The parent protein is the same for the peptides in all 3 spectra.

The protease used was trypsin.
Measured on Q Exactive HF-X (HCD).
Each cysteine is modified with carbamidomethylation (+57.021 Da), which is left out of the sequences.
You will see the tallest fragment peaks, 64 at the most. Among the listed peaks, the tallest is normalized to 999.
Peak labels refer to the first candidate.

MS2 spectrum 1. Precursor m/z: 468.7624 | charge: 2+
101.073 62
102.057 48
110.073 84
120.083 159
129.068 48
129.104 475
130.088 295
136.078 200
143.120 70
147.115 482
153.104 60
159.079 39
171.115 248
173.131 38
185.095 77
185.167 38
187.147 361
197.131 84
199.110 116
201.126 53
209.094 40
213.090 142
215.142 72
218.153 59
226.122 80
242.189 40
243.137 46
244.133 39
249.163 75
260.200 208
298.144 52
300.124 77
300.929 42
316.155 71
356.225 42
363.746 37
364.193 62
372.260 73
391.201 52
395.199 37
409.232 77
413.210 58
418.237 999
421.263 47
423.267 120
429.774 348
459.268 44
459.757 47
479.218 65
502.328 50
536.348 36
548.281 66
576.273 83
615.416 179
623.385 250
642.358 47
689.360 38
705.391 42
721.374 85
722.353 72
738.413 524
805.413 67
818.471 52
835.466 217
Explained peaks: 147.115 [y1+] | 260.200 [y2+] | 423.267 [y3+] | 536.348 [y4+] | 623.385 [y5+] | 738.413 [y6+] | 835.466 [y7+] | 418.237 [y7++] | 199.110 [b2+] | 129.104 [y1-H2O+] | 130.088 [y1-NH3+] | 242.189 [y2-H2O+] | 409.232 [y7-H2O++] | 171.115 [a2+] | 459.757 [precursor-H2O++] | 173.131 [int. SL-CO] | 185.095 [int. PD-CO] | 201.126 [int. SL] | 213.090 [int. PD] | 298.144 [int. DSL-H2O] | 300.124 [int. PDS] | 316.155 [int. DSL] | 364.193 [int. SLY] | 413.210 [int. PDSL] | 479.218 [int. DSLY] | 576.273 [int. PDSLY] | 689.360 [int. PDSLYL] | 136.078 [immonium Y]
Possible peptides:
  TPDSLYLK (0.99)

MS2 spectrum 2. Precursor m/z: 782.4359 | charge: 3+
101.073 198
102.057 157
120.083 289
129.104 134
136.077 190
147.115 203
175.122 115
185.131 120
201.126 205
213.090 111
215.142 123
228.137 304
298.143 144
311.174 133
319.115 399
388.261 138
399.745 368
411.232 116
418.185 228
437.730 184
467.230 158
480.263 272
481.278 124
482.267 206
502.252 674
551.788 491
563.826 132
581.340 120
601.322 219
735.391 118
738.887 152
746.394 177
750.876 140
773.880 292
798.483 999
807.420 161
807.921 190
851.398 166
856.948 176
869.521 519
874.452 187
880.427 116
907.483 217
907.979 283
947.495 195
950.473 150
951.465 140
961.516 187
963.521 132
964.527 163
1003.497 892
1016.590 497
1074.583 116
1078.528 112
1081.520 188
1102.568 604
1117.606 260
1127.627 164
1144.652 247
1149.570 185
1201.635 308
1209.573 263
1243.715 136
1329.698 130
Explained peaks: 147.115 [y1+] | 388.261 [y4+] | 798.483 [y8+] | 399.745 [y8++] | 869.521 [y9+] | 1016.590 [y10+] | 1144.652 [y11+] | 1243.715 [y12+] | 746.394 [b6+] | 874.452 [b7+] | 437.730 [b7++] | 1003.497 [b8+] | 502.252 [b8++] | 1102.568 [b9+] | 551.788 [b9++] | 1201.635 [b10+] | 601.322 [b10++] | 1329.698 [b11+] | 738.887 [b12++] | 129.104 [y1-H2O+] | 201.126 [y2-NH3+] | 1127.627 [y11-NH3+] | 563.826 [y11-H2O++] | 185.131 [int. IA] | 228.137 [int. VQ] | 298.143 [int. PAE] | 411.232 [int. PAEI] | 482.267 [int. PAEIA] | 581.340 [int. PAEIAV] | 101.073 [immonium Q] | 102.057 [immonium E] | 120.083 [immonium F] | 136.077 [immonium Y]
Possible peptides:
  RPEISYQEVVQFAPAEIAVAK (0.99)
Likely interfering peptide: QAGVGAMVMSEISER (2+, m/z 782.89): 175.122 [y1+] | 851.398 [y7+] | 950.473 [y8+] | 1081.520 [y9+] | 1209.573 [y11+]

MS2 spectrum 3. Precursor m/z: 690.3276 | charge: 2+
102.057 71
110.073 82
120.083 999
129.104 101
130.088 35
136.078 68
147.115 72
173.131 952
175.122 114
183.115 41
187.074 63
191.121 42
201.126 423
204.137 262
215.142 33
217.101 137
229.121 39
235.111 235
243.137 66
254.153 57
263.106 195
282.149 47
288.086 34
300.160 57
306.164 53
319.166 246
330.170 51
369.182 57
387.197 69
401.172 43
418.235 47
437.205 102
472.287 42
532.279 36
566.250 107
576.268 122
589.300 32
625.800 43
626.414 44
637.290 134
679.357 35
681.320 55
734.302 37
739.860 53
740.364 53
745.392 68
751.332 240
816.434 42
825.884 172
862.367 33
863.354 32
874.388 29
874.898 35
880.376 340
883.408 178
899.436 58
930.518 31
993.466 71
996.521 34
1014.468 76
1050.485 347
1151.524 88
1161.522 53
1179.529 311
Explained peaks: 175.122 [y1+] | 306.164 [y2+] | 437.205 [y3+] | 566.250 [y4+] | 637.290 [y5+] | 751.332 [y6+] | 880.376 [y7+] | 993.466 [y8+] | 1050.485 [y9+] | 1179.529 [y10+] | 201.126 [b2+] | 330.170 [b3+] | 387.197 [b4+] | 734.302 [y6-NH3+] | 862.367 [y7-H2O+] | 863.354 [y7-NH3+] | 1161.522 [y10-H2O+] | 183.115 [b2-H2O+] | 369.182 [b4-H2O+] | 173.131 [a2+] | 681.320 [precursor-H2O++] | 187.074 [int. EG] | 215.142 [int. IE-CO] | 243.137 [int. IE] | 282.149 [int. IEG-H2O] | 300.160 [int. IEG] | 102.057 [immonium E]
Possible peptides:
  SIEGLENAEMMR (0.99)

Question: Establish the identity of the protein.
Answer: tRNA uridine 5-carboxymethylaminomethyl modification enzyme MnmG (mnmG, A0AAW8RDJ3, Carnobacterium divergens).

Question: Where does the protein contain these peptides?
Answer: TPDSLYLK (233-240), SIEGLENAEMMR (330-341), RPEISYQEVVQFAPAEIAVAK (518-538).

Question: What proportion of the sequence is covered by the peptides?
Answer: Together they cover 41 out of 631 residues (6%).